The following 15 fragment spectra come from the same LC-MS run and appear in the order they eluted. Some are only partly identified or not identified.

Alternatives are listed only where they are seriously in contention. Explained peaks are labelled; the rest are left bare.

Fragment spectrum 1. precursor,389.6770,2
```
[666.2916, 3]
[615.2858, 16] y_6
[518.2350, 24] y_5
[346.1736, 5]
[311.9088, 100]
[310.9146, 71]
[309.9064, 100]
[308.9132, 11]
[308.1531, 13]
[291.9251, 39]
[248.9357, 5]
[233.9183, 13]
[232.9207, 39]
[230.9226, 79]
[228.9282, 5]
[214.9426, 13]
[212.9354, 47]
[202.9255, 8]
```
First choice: YPGDNGR
Confidence: likely
Observed mass: 777.339 Da

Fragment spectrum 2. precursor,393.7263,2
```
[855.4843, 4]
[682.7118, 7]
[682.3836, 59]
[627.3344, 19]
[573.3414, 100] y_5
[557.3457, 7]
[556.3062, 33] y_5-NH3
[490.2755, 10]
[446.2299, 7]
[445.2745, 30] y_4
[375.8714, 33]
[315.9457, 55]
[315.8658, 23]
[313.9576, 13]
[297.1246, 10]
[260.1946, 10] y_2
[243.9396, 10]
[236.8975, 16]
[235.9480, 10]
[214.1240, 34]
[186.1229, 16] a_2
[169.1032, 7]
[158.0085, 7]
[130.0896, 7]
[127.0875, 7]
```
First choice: NVQGQLK
Confidence: likely
Observed mass: 785.438 Da

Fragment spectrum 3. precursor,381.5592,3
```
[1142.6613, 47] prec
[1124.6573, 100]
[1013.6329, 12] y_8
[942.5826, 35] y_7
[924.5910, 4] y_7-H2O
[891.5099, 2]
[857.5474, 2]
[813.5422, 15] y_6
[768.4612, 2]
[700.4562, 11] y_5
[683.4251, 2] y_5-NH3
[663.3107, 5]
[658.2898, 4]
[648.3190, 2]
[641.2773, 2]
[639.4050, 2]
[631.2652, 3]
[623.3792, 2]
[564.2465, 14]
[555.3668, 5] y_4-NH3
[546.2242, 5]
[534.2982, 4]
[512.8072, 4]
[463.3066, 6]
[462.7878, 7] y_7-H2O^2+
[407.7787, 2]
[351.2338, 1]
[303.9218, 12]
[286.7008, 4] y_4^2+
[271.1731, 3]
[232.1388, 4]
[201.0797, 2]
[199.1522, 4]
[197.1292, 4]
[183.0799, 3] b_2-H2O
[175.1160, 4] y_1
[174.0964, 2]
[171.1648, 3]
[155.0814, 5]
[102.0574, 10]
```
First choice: EAELQKLRR
Confidence: very likely
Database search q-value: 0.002
Observed mass: 1141.656 Da
Stretches of unproven order: K6-R8

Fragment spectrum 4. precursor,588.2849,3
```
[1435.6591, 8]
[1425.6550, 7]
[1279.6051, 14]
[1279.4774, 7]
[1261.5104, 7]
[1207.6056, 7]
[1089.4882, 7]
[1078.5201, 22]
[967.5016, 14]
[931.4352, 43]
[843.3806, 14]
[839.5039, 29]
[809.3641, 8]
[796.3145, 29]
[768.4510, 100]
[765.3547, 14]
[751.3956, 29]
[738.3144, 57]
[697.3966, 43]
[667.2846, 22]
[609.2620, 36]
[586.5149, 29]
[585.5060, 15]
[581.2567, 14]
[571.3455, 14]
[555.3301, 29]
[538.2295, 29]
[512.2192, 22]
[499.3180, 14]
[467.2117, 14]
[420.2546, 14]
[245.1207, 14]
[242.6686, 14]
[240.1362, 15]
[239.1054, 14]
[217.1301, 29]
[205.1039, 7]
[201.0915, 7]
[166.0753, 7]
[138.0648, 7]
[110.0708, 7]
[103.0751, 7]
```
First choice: no confident match
Observed mass: 1761.833 Da

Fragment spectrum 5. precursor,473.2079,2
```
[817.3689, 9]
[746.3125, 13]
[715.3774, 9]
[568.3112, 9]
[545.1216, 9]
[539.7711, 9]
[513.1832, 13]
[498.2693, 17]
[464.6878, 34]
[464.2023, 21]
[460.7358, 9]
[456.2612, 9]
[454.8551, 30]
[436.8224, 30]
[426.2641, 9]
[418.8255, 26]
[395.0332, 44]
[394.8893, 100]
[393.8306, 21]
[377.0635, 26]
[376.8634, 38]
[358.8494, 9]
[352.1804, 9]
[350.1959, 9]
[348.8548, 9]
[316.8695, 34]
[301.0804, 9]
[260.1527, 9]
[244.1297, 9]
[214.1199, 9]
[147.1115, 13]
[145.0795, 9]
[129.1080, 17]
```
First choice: none found
Observed mass: 944.401 Da

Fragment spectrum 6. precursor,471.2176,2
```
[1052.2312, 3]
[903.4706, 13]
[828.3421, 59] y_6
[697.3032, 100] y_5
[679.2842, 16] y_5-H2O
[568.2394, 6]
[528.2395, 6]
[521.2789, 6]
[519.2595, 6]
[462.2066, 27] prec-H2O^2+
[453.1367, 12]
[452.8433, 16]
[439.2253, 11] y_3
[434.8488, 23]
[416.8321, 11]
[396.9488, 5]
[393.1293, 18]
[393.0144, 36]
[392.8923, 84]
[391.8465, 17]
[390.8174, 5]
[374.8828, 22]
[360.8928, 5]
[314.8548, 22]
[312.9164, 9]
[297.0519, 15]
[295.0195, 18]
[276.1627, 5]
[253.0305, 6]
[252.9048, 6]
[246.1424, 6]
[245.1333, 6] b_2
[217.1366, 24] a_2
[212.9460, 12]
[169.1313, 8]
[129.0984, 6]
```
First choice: LMEEYEK
Confidence: long shot
Observed mass: 940.421 Da

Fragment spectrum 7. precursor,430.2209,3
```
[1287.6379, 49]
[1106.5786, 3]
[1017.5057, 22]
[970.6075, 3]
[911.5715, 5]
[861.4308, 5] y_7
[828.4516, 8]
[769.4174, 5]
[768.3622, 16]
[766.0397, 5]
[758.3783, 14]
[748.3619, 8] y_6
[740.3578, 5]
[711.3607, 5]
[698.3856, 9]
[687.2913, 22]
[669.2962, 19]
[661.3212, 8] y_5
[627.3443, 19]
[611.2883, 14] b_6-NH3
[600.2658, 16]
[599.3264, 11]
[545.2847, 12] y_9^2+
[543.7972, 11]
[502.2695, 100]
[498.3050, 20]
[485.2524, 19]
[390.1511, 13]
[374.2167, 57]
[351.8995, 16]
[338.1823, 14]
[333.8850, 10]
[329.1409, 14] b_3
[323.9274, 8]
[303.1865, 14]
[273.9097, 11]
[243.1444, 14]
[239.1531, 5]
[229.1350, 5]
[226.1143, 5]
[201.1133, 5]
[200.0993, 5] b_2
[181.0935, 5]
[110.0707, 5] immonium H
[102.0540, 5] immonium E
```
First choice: AQEVLSDVHYK
Confidence: likely
Observed mass: 1287.641 Da

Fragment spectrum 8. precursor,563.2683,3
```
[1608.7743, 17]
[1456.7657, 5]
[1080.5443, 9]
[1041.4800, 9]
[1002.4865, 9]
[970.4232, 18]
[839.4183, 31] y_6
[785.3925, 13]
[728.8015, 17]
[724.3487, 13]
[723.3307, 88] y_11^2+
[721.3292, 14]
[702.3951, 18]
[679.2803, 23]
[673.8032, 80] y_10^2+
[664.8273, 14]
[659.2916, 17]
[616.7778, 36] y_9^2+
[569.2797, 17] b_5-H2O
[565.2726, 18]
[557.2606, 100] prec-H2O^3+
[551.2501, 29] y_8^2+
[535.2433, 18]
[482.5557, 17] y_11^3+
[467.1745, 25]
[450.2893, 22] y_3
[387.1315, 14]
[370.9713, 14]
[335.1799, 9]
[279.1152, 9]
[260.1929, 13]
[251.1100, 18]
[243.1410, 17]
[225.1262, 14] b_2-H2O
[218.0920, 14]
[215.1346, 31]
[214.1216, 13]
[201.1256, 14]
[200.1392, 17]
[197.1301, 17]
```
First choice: EIVNMMMHHDRFK
Confidence: very likely
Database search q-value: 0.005
Observed mass: 1686.783 Da
Stretches of unproven order: E1-I2, H8-D10, R11-K13

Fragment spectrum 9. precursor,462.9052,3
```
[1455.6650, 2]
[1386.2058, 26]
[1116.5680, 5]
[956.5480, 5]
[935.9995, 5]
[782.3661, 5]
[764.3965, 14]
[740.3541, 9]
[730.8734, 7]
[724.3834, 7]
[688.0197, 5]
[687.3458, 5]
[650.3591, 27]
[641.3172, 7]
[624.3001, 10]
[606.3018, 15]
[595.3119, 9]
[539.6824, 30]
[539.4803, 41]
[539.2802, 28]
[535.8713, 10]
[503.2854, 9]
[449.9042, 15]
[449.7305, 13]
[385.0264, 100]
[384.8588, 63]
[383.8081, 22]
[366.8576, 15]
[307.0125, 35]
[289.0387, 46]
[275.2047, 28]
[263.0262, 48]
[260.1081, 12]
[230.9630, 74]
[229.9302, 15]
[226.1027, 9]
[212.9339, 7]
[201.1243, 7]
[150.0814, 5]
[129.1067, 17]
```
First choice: not identified
Observed mass: 1385.694 Da

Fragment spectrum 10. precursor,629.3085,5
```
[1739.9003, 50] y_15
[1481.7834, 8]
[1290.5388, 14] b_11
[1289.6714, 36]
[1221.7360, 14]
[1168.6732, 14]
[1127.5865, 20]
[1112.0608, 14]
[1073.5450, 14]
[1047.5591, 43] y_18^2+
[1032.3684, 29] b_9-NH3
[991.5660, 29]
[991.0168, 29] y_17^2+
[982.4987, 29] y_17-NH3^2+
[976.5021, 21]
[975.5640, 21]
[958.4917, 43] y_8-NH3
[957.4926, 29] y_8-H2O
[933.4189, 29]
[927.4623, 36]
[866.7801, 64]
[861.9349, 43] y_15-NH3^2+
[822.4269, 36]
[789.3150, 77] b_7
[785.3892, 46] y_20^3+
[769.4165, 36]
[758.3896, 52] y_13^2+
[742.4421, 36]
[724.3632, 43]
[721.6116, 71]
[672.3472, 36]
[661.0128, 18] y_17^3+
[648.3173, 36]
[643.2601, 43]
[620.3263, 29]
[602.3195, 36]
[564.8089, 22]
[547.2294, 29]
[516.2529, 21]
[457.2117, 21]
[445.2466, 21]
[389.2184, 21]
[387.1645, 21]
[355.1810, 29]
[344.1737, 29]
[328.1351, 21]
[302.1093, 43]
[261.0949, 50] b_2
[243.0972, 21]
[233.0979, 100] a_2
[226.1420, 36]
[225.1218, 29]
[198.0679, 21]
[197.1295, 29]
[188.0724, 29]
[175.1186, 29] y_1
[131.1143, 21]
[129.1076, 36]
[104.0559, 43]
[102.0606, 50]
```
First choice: MEGDLNEMEIQLSHANRQASESQKQLR
Confidence: very likely
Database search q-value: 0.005
Observed mass: 3141.506 Da
Stretches of unproven order: M1-E2, G3-E7, M8-E9, S13-H14, A15-L26

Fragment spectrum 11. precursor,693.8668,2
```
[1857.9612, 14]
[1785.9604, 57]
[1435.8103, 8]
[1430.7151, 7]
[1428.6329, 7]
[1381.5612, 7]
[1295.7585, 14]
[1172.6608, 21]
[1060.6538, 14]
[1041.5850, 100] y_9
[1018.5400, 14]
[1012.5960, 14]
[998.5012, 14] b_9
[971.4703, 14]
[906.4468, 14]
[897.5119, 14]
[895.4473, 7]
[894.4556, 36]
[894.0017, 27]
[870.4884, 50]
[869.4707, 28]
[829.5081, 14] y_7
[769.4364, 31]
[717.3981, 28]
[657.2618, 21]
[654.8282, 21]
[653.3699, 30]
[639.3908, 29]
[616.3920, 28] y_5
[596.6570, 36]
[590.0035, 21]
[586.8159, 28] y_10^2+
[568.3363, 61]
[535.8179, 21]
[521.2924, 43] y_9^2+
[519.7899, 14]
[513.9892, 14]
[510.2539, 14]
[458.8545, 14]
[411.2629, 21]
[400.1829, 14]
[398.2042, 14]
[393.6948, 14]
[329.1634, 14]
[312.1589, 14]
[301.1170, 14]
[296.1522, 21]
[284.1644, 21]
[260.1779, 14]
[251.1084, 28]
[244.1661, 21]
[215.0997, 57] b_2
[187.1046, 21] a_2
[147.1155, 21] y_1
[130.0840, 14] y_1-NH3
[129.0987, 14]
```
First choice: DVMPDVNKVLEK
Confidence: likely
Observed mass: 1385.719 Da

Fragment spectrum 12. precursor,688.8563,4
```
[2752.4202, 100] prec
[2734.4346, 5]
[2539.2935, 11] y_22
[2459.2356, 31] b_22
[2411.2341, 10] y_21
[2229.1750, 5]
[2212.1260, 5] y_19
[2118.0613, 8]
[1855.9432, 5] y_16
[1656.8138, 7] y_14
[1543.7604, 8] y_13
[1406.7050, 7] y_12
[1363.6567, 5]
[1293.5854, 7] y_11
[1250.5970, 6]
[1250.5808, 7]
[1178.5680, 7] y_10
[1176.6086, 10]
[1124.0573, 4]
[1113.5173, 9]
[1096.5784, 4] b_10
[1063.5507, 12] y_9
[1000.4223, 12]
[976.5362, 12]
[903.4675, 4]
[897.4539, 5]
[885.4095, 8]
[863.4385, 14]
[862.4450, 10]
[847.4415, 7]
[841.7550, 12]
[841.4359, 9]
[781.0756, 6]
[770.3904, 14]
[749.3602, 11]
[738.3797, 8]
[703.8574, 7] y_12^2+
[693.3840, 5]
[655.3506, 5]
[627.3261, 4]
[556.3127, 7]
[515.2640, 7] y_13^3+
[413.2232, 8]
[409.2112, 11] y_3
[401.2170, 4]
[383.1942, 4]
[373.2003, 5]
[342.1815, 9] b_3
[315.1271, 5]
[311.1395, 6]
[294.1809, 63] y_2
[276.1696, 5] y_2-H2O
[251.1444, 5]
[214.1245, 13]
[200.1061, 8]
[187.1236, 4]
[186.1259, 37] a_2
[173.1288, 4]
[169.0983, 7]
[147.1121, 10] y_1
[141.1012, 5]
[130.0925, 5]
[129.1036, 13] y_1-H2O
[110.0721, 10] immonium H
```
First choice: NVQAQLKDAQLHLDDAVRAQEDFK
Confidence: toss-up
Other contenders: NVQAQLKDAQLHLDDALRAQDDFK, toss-up
Observed mass: 2751.396 Da

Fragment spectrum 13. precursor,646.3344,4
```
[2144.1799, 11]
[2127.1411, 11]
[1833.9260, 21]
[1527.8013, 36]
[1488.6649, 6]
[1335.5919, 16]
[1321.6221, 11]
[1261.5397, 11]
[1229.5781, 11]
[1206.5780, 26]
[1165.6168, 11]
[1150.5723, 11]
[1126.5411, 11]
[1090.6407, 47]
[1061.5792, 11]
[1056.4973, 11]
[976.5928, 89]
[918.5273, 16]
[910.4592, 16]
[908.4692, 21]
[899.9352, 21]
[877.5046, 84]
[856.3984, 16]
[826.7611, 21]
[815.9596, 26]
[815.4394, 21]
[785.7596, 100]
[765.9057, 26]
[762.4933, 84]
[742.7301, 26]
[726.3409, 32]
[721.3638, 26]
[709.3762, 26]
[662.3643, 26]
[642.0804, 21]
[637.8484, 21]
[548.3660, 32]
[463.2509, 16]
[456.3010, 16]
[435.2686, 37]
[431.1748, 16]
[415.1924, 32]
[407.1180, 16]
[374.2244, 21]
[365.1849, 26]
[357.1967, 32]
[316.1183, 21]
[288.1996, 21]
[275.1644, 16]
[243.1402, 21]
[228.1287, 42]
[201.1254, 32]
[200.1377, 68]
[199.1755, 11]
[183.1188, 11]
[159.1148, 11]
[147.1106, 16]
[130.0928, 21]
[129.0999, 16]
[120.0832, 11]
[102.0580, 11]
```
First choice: no peptide assigned
Observed mass: 2581.308 Da

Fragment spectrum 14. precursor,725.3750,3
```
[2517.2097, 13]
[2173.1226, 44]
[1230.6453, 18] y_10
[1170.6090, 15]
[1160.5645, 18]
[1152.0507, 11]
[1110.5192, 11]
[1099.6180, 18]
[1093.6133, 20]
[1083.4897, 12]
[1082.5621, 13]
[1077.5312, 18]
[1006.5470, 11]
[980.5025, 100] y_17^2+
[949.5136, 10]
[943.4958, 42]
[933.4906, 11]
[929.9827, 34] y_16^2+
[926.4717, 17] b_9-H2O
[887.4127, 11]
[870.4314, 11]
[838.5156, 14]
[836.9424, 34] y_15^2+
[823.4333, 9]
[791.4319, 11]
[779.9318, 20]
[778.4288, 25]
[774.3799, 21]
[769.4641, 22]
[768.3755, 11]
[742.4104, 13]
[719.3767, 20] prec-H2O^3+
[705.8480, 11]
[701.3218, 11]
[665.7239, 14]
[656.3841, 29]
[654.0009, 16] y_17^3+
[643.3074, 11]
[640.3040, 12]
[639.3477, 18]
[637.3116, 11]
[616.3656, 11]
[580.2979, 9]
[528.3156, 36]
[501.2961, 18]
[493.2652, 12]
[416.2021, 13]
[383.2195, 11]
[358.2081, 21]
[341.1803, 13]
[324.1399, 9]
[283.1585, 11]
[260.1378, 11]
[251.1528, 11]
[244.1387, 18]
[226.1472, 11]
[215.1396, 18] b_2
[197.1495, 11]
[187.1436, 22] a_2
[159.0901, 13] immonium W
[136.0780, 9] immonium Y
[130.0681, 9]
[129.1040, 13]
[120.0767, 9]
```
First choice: TLTWNSGALHYSDEVILVR
Confidence: toss-up
Observed mass: 2173.103 Da

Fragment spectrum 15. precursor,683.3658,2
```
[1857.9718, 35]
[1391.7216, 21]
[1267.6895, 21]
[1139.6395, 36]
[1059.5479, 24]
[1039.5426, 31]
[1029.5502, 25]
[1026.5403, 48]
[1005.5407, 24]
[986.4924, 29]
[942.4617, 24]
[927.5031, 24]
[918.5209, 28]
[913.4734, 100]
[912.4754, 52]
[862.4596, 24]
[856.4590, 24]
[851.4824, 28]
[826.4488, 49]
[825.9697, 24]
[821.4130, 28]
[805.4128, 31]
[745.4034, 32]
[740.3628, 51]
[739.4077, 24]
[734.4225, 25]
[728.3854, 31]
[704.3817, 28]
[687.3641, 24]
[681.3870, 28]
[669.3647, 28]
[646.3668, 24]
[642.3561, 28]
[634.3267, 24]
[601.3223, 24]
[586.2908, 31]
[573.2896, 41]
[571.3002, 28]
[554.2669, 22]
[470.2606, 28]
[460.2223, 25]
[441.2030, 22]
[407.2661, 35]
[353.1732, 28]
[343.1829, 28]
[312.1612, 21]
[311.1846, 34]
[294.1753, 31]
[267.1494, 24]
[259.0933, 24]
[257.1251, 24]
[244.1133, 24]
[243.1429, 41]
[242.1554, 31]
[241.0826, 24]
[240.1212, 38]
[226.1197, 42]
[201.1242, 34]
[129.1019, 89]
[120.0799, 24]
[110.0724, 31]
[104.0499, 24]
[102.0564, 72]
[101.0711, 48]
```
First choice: unknown
Observed mass: 1364.717 Da

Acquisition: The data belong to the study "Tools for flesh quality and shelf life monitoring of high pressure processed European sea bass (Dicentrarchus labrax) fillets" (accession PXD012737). Organism(s): Dicentrarchus labrax. The study tests how high pressure processing (600 MPa, 25 °C, 5 min) affects the quality and shelf life of European sea bass fillets stored at 2 °C, compared with unprocessed control fillets. Label-free SWATH-MS proteomics was run on pooled myofibrillar and sarcoplasmic protein extracts from control and processed fillets after short-term and long-term storage. The sample: run type: pooled QC. The digestion used trypsin. The instrument in this experiment was TripleTOF 5600.